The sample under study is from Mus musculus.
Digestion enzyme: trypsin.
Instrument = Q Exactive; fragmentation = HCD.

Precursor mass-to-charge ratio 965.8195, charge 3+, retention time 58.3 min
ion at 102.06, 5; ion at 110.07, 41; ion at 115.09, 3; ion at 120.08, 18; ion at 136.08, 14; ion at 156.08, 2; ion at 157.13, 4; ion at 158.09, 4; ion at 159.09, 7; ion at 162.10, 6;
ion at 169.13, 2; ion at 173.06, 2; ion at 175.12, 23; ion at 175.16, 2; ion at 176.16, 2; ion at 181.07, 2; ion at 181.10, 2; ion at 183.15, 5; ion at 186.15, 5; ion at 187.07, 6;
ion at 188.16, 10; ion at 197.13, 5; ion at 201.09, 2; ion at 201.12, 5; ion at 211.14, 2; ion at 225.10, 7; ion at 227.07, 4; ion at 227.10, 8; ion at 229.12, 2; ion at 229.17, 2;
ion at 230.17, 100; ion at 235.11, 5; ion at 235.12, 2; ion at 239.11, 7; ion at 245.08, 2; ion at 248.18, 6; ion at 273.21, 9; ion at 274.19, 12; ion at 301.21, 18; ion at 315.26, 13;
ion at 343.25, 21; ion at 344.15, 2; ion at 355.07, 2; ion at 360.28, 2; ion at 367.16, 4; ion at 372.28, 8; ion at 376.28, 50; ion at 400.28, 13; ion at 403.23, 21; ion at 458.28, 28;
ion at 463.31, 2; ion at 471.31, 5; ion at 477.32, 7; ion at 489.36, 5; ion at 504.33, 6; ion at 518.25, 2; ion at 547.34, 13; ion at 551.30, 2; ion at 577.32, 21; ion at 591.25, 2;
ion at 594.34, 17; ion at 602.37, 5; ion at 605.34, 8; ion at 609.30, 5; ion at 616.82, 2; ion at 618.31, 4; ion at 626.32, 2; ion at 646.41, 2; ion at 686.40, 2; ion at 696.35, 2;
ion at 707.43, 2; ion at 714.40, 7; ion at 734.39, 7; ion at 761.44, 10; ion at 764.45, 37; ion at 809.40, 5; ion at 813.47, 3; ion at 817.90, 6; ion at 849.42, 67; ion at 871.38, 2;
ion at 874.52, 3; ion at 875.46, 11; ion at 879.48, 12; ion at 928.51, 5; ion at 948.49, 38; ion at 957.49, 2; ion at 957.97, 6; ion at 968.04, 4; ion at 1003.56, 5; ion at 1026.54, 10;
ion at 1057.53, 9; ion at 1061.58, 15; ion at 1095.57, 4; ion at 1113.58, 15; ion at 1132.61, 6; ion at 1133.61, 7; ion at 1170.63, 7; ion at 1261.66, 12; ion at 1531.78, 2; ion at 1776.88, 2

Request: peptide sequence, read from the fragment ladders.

Precursor m/z 965.8195 at 3+ works out to 2894.437 Da neutral mass.

The y series goes from the C-terminus, and its starting value is water plus a proton (19.018):
y1 376.28: +357.26 = K(+229.16)
y? 594.34: +218.06 = a gap, perhaps A + M(+15.99), or M + S
y? 707.43: +113.09 = L/I
y? 764.45: +57.02 = G
y? 879.48: +115.03 = D
y? 1026.54: +147.06 = F
y? 1113.58: +87.04 = S
Subtracting the last y ion from MH+: 1781.86 = a stretch of undetermined residues

With a proton (1.007) as the starting point, the b ladder from the N-terminus reads:
b1 343.25: +342.24 = L/I with the terminal +229.16
b2 458.28: +115.03 = D
b3 605.34: +147.06 = F
b4 734.39: +129.05 = E
b5 849.42: +115.03 = D
b6 948.49: +99.07 = V
b7 1061.58: +113.09 = L/I
b8 1132.61: +71.03 = A
b9 1261.66: +129.05 = E

Between the cleavages of b 1261.66 and y 1113.58, by the precursor mass: 521.21 = a stretch of undetermined residues

So far the sequence reads (+229.16)-LDFEDVLAE[521.21]SFDGL[218.06]K(+229.16), with masses in place of the unread parts. Any L could be I.

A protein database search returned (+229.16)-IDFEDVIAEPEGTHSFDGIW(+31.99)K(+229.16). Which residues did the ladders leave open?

521.21 = PEGTH (calculated 521.223)
218.06 = W(+31.99) (calculated 218.069)
Peptide mass: 2894.438 Da (calculated).

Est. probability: 90%
Assignments:
whole tag	230.17
b5	849.42
y1	376.28
immonium H	110.07
b6	948.49
y4	764.45
b2	458.28
b1	343.25
y2-NH3	577.32
immonium F	120.08
y2	594.34
b7	1061.58
y7	1113.58
a1	315.26
y5	879.48
b9	1261.66
y6	1026.54
b3	605.34
internal-EP	227.10
internal-TH	239.11
b4	734.39
immonium W	159.09
internal-HS	225.10
b8 iso1	1133.61
internal-EG	187.07
y12^2	817.90
b8	1132.61
immonium E	102.06
internal-SF	235.11
internal-ED-H2O	227.07
y7-H2O	1095.57
y8-H2O^2	616.82
internal-EDV	344.15
internal-DG	173.06
internal-AE	201.09
y3	707.43
internal-ED	245.08